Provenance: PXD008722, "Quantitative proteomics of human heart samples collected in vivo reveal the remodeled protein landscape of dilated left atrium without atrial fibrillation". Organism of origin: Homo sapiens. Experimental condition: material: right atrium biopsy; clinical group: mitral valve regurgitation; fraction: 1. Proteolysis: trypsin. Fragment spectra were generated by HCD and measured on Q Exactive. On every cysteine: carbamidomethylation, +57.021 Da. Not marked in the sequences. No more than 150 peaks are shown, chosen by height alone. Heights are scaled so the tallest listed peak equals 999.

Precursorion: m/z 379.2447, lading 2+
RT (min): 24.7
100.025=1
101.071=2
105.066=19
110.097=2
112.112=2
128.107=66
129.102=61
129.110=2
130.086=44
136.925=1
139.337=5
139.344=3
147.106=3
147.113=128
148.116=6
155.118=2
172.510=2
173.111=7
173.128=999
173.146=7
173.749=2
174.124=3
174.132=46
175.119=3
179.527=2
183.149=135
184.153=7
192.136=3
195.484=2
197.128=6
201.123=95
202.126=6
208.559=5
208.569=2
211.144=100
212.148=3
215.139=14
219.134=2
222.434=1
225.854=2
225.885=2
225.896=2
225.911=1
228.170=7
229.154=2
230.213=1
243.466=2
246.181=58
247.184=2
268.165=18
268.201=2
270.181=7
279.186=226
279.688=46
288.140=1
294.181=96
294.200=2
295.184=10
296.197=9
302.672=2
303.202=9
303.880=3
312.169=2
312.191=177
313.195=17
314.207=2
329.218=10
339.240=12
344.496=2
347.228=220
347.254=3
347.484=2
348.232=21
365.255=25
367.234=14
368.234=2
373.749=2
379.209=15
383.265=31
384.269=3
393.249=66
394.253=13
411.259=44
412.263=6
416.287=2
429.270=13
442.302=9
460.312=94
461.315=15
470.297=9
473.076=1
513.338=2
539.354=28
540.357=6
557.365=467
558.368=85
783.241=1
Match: SIPITVK (medium, 80%); SLPITVK (very low, 15%)
The I/L forms fit the peaks equally well.
Observed mass: 756.475 Da
Marked peaks for the first candidate: 147.11 (y1), 246.18 (y2), 347.23 (y3), 460.31 (y4), 557.37 (y5), 279.19 (y5^2+), 201.12 (b2), 411.26 (b4), 129.10 (y1-H2O), 130.09 (y1-NH3), 228.17 (y2-H2O), 229.15 (y2-NH3), 329.22 (y3-H2O), 442.30 (y4-H2O), 539.35 (y5-H2O), 393.25 (b4-H2O), 173.13 (a2), 270.18 (a3), 383.27 (a4), 183.15 (IP-CO internal), 197.13 (IT-H2O internal), 211.14 (IP internal), 215.14 (IT internal), 294.18 (PIT-H2O internal), 296.20 (ITV-H2O internal), 312.19 (PIT internal), 314.21 (ITV internal), 148.12 (y1 isotope), 184.15 (IP-CO internal isotope), 202.13 (b2 isotope), 212.15 (IP internal isotope), 247.18 (y2 isotope), 279.69 (y5^2+ isotope), 295.18 (PIT-H2O internal isotope), 313.20 (PIT internal isotope), 348.23 (y3 isotope), 384.27 (a4 isotope), 394.25 (b4-H2O isotope), 412.26 (b4 isotope), 461.32 (y4 isotope), 540.36 (y5-H2O isotope), 558.37 (y5 isotope)